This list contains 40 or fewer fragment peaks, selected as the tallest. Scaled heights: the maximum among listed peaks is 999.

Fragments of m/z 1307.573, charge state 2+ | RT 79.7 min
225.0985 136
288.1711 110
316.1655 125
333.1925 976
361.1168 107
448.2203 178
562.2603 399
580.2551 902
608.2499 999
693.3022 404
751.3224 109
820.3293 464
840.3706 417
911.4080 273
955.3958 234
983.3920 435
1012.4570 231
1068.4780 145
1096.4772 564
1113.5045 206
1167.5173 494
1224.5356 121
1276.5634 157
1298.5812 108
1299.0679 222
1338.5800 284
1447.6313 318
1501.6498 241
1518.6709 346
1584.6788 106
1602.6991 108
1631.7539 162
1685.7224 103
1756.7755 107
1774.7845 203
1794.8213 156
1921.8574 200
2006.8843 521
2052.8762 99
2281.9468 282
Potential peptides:
#1 (pyro)-QLMDHPDYLAGNYTTAFMNDWK (high, 99%)
Formula: C118H164N28O36S2 | Calculated mass: 2613.1304 Da | Bond coverage: 15 of 21 | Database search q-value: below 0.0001 | Precursor neutral mass: 2613.131 Da | Order not fixed by the main ion series: Q1-H5, P6-D7, W21-K22
Matched peaks: 333.19 y2 | 448.22 y3 | 562.26 y4 | 693.30 y5 | 840.37 y6 | 911.41 y7 | 1012.46 y8 | 1113.50 y9 | 1276.56 y10 | 1447.63 y12 | 1518.67 y13 | 1631.75 y14 | 1794.82 y15 | 2006.88 y17 | 608.25 b5 | 820.33 b7 | 983.39 b8 | 1096.48 b9 | 1167.52 b10 | 1224.54 b11 | 1338.58 b12 | 1501.65 b13 | 751.32 b13^2+ | 1602.70 b14 | 1774.78 b16 | 1921.86 b17 | 2052.88 b18 | 2281.95 b20 | 316.17 y2-17 | 1584.68 b14-18 | 1685.72 b15-18 | 1756.78 b16-18 | 580.26 a5 | 955.40 a8 | 1068.48 a9 | 1299.07 p-17^2+ | 361.12 int MND

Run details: Taxon: Maribacter sp. MAR_2009_72. Conditions of this sample: strain: MAR_2009_72 (DSM 29384); material: cells; medium: HaHa_100V with 0.3 g/L casamino acids; treatment: galactose; dose: 2 g/L; time: harvest at OD600 0.25. Proteolytic enzyme: trypsin. Peptides were fragmented with HCD and the spectra were recorded on Q Exactive HF.